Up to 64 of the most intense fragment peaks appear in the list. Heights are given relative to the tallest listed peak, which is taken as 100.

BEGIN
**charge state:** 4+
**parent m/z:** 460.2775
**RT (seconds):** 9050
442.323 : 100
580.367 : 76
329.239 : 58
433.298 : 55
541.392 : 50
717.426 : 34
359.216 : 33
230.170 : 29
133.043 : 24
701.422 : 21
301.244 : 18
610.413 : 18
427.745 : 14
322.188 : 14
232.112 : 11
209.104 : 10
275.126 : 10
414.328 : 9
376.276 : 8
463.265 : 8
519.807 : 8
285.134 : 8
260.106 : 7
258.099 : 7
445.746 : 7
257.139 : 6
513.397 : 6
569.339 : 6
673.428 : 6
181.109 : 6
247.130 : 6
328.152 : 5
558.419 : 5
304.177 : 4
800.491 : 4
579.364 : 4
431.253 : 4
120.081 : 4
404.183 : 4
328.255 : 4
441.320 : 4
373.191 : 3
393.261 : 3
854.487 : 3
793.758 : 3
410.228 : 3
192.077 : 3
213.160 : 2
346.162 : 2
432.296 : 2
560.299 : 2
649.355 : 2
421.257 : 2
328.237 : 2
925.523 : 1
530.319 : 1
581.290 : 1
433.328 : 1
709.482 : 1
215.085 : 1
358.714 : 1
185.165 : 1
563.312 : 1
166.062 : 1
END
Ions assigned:
* 120.08 = F immonium
* 133.04 = C(cam) immonium
* 181.11 = AH-CO internal
* 185.17 = LV-CO internal
* 209.10 = AH internal
* 213.16 = LV internal
* 230.17 = intact tag
* 232.11 = VC[Carbamidomethyl]-CO internal
* 247.13 = HH-CO internal
* 257.14 = HF-CO internal
* 260.11 = VC[Carbamidomethyl] internal
* 275.13 = HH internal
* 285.13 = HF internal
* 301.24 = a(1)
* 322.19 = LAH internal
* 329.24 = b(1)
* 346.16 = AHH internal
* 359.22 = y(4)^2
* 373.19 = LVC[Carbamidomethyl] internal
* 376.28 = y(1)
* 414.33 = a(2)
* 421.26 = VLAH internal
* 427.75 = y(5)^2
* 433.30 = y(2)
* 442.32 = b(2)
* 463.27 = y(6)^2
* 513.40 = a(3)
* 519.81 = y(7)^2
* 541.39 = b(3)
* 569.34 = y(8)^2
* 580.37 = y(3)
* 649.36 = y(9)^2
* 673.43 = a(4)
* 701.42 = b(4)
* 717.43 = y(4)
* 800.49 = b(5)
* 854.49 = y(5)
* 925.52 = y(6)
Match: [TMT6plex]-VLVC[Carbamidomethyl]VLAHHFGK[TMT6plex]
Chance of being right: 99%
Other candidates: none close
Chemical formula: C80[13C]8H142N20[15N]2O18S
Precursor error: +0.4 ppm
Intensity explained: 88%
Bonds covered: 11 of 11
Protein match: Hemoglobin subunit beta (HBB, P68871)
Protein positions: 110-121
Species: Homo sapiens
Precursor neutral mass: 1837.081 Da
Specificity: one end was not made by the enzyme

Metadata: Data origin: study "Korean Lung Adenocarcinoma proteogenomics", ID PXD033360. This sample is of Homo sapiens origin. Sample details: material: lung tissue; clinical group: never-smoker lung adenocarcinoma without EGFR or ALK alteration; extract: tryptic peptides, high-pH reversed-phase fraction, global proteome; fraction: 21. Digestion of the proteins employed trypsin. MS2 spectra: HCD, acquired on Q Exactive.